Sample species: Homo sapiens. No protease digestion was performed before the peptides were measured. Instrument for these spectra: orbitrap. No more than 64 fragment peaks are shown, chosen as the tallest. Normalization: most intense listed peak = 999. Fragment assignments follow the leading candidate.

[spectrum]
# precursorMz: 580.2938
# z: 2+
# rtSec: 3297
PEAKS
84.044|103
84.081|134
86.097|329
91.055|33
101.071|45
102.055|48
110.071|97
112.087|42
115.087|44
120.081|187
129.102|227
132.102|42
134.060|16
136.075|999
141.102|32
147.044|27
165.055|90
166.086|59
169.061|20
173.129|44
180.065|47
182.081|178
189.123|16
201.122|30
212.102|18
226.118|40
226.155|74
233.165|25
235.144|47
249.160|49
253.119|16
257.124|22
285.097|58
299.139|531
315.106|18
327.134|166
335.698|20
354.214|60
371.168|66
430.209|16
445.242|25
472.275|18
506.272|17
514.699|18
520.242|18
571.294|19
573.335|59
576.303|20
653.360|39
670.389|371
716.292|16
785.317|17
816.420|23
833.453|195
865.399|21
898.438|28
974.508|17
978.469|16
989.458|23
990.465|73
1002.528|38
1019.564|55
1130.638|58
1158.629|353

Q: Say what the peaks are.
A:
| m/z | ion |
|---|---|
| 132.102 | y1 |
| 189.123 | y2 |
| 445.242 | y4 |
| 573.335 | y5 |
| 670.389 | y6 |
| 335.698 | y6²⁺ |
| 833.453 | y7 |
| 327.134 | b2 |
| 653.360 | y6-NH3 |
| 816.420 | y7-NH3 |
| 299.139 | a2 |
| 226.155 | int(PK) |
| 257.124 | int(QQ) |
| 354.214 | int(PKQ) |
| 84.044 | Q-NH3 immonium |
| 84.081 | K-NH3 immonium |
| 86.097 | L/I immonium |
| 101.071 | Q immonium |
| 136.075 | Y immonium |

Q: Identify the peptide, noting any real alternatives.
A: YYYPKQQGL
ID confidence: 99%

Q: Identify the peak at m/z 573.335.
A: mz=573.335; ion=y5; description=the last 5 residues (KQQGL), charge 1+

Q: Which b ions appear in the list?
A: b2.

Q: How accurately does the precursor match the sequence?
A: A theoretical m/z of 580.2928 puts the error at +1.8 ppm.